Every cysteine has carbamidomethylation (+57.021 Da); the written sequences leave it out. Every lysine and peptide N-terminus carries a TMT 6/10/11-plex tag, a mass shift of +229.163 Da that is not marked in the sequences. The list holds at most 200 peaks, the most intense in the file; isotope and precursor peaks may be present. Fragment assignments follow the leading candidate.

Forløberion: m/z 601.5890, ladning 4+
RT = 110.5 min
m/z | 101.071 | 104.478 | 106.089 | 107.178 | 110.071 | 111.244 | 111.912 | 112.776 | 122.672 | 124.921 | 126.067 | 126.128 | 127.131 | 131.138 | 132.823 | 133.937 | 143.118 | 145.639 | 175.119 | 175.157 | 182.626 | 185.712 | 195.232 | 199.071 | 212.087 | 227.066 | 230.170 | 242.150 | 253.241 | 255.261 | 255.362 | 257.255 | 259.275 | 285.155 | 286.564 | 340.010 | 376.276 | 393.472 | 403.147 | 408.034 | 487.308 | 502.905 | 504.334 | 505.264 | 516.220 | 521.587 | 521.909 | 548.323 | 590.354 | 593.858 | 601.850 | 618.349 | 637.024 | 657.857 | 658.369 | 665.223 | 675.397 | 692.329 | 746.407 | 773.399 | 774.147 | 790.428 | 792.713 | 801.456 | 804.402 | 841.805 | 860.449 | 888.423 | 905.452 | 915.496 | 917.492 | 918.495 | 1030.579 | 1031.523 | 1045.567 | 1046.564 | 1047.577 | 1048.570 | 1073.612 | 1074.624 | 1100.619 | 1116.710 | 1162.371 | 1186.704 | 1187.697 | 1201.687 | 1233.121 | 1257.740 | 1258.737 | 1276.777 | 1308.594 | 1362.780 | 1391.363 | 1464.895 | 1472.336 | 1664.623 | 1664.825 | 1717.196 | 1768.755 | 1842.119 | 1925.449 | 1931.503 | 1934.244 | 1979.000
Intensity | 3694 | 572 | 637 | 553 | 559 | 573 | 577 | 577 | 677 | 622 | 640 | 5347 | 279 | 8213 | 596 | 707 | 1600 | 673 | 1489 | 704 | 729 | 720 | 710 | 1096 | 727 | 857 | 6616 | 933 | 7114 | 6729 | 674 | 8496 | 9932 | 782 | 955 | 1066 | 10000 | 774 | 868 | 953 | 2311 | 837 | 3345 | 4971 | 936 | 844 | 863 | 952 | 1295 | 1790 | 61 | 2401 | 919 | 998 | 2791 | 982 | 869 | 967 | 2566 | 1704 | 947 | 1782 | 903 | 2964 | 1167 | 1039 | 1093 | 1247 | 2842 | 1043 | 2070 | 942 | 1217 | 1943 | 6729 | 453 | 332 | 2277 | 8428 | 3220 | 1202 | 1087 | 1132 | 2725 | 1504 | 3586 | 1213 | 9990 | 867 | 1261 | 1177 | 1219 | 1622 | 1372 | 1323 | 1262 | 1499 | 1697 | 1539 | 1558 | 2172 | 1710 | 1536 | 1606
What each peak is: y1 +K at 376.276; y2 +Q at 504.334; y4 +GN at 675.397; y5 +D at 790.428; y6 +D at 905.452; b5 at 1073.612; b6 +L at 1186.704; b6++ at 593.858; b7 +A at 1257.740; y2-NH3 at 487.308; y4-NH3 at 658.369; y5-NH3 at 773.399; y6-NH3 at 888.423; immonium Q at 101.071; intact tag at 230.170; tag reporter at 126.128; tag reporter at 127.131; tag reporter at 131.138; b5 iso1 at 1074.624; b6 iso1 at 1187.697; b7 iso1 at 1258.737
Ranked matches:
1) KLEEDLAIQDDGNQK | very high
Formula: C95[13C]12H178N23[15N]3O35
Calculated monoisotopic mass: 2402.3262 Da
Precursor error: +0.3 ppm
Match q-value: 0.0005
Protein: Myosin heavy chain (MGAL_10B062845, A0A8B6EPW8)
Residues: 507-521
Protein's organism: Mytilus galloprovincialis
Precursor neutral mass: 2402.327 Da

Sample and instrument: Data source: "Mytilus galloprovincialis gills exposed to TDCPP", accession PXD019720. organism=Mytilus galloprovincialis. Sample conditions: run type: fraction series; material: gills; mixed conditions: control, solvent control (acetone) and TDCPP 10 µg/L at 7 and 28 days; extract: high pH reversed-phase peptide fraction; fraction: fraction 3. The peptides result from digestion with trypsin. Acquisition was done on LTQ Orbitrap Elite.